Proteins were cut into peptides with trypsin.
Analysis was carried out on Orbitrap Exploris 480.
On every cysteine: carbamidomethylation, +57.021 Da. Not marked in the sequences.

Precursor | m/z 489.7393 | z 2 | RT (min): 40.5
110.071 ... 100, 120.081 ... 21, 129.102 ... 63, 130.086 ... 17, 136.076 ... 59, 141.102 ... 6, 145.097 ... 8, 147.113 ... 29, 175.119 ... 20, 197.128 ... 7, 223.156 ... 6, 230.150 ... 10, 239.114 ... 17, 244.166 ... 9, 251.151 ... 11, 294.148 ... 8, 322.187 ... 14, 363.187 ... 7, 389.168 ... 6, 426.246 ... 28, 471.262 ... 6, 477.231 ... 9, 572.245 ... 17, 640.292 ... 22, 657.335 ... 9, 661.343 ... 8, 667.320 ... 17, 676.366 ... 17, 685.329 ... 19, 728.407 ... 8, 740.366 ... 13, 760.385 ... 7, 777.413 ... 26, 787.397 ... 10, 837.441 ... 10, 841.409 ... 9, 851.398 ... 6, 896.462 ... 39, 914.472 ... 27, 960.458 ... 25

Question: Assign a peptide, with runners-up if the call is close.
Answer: HTFEGLM(ox)K (0.99)

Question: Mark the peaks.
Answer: 110.07 -> imm. H, 120.08 -> imm. F, 129.10 -> y1-H2O, 130.09 -> y1-NH3, 147.11 -> y1, 230.15 -> y2-CH4SO, 239.11 -> b2, 294.15 -> y2, 572.25 -> b5, 657.34 -> a6, 667.32 -> b6-H2O, 676.37 -> y6-CH4SO, 685.33 -> b6, 740.37 -> y6, 777.41 -> y7-CH4SO, 841.41 -> y7

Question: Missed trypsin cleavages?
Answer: The peptide contains none.

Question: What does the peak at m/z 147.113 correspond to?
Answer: The ion y1 gives the peak at m/z 147.113; it corresponds to the last residue (K), charge 1+.